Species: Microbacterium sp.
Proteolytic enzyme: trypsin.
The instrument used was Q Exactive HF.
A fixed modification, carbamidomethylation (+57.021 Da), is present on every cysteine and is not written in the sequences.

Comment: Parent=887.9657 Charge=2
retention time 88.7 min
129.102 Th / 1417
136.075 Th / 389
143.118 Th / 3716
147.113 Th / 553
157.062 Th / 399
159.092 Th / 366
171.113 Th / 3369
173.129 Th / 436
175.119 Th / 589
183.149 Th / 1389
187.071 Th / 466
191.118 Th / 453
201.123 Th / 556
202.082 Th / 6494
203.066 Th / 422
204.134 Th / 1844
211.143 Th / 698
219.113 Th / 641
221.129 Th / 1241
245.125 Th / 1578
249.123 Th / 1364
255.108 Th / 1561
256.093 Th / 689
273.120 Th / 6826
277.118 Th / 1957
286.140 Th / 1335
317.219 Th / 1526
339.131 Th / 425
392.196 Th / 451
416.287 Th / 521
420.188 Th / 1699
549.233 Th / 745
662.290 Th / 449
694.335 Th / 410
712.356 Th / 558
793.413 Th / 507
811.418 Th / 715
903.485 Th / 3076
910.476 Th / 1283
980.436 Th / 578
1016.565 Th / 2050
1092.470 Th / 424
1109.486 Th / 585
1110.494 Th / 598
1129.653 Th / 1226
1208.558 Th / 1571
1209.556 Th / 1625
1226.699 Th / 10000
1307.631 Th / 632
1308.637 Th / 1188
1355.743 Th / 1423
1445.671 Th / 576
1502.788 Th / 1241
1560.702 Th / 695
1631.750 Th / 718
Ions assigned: 147.113 = y1 +K; 204.134 = y2 +G; 317.219 = y3 +L; 416.287 = y4 +V; 903.485 = y9; 1016.565 = y10 +L; 1129.653 = y11 +I; 1226.699 = y12 +P; 1355.743 = y13 +E; 202.082 = b2 +NS; 273.120 = b3 +A; 420.188 = b4 +F; 549.233 = b5 +E; 129.102 = y1-H2O; 255.108 = b3-H2O; 256.093 = b3-NH3; 245.125 = a3; 392.196 = a4; 183.149 = int. PI-CO; 191.118 = int. AF-CO; 211.143 = int. PI; 219.113 = int. AF; 249.123 = int. FE-CO; 277.118 = int. FE
ID: NSAFEPILGDESVVLGK, probability 0.99
PTMs: none; Monoisotopic mass: 1773.9149 Da; Precursor mass error: +1.1 ppm; Neutral mass: 1773.917 Da; Residues whose order the peaks leave open: N1-S2, G9-V13
Likely also present: VADSGMTVAVVADHVVETENEFNAR [z=3] - 171.113 = b2; 175.119 = y1; 286.140 = b3; 1109.486 = y9; 1208.558 = y10; 1307.631 = y11